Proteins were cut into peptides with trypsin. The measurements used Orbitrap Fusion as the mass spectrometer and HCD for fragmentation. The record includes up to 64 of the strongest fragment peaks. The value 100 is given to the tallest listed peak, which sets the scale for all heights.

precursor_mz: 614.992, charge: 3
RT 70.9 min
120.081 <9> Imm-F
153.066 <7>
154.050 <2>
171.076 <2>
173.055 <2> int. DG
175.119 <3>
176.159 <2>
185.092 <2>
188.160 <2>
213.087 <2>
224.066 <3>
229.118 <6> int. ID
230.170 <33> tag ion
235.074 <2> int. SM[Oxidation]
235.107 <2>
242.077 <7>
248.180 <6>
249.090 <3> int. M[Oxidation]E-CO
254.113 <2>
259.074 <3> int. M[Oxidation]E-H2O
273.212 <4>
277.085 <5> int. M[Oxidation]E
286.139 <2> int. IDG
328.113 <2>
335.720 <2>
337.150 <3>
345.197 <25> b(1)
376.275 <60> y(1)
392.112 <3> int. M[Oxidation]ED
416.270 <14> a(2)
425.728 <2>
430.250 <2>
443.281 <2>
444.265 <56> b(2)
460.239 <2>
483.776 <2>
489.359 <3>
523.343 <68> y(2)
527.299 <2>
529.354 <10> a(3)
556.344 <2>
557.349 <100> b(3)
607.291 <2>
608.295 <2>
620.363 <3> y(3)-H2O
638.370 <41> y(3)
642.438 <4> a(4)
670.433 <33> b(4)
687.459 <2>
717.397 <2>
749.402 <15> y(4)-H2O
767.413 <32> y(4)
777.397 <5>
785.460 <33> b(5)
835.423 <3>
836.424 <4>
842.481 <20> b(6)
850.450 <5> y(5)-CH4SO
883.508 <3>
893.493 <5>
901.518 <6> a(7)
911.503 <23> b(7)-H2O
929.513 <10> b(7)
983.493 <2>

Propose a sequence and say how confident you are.
  [TMT6plex]-DVIIDGSM[Oxidation]EDFK[TMT6plex]: near certain, 99%